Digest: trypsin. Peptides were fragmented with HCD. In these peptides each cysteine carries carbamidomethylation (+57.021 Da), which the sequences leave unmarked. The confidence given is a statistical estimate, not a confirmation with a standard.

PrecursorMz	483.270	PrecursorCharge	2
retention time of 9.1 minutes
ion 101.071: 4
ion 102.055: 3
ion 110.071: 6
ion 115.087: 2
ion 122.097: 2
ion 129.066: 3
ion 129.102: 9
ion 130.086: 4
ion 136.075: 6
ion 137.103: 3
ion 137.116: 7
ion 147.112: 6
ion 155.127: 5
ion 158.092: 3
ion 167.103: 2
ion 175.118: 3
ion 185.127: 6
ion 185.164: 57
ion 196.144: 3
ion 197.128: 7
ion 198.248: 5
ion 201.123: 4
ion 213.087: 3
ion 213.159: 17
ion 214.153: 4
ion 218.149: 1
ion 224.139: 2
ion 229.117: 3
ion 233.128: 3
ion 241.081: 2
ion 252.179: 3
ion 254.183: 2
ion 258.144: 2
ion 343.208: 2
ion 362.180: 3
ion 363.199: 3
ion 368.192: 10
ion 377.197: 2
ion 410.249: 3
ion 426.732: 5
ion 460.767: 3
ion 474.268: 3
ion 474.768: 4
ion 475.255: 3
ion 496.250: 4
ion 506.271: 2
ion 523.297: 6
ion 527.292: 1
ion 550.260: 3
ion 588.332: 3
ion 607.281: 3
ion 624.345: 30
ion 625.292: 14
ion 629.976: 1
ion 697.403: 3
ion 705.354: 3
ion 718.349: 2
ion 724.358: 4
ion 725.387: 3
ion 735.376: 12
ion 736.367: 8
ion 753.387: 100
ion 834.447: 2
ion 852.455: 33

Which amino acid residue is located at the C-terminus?
That is lysine (K).

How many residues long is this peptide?
Residue count: 8.

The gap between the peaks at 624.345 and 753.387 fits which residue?
Delta = 129.042; match: glutamate (E) (residue mass 129.043).

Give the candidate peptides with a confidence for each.
IVETYRGK
How sure: 90%

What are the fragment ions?
immonium E 102.06, y1-H2O+ 129.10, y1-NH3+ 130.09, immonium Y 136.08, y1+ 147.11, a2+ 185.16, internal VE-CO 201.12, b2+ 213.16, internal VE 229.12, y3-NH3+ 343.21, y6-H2O++ 368.19, y6++ 377.20, y7++ 426.73, precursor-H2O++ 474.27, y4-NH3+ 506.27, y4+ 523.30, internal ETYR 550.26, y5+ 624.35, y6-H2O+ 735.38, y6-NH3+ 736.37, y6+ 753.39, y7-H2O+ 834.45, y7+ 852.46

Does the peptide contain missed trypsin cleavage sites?
The sequence shows 1: after R6.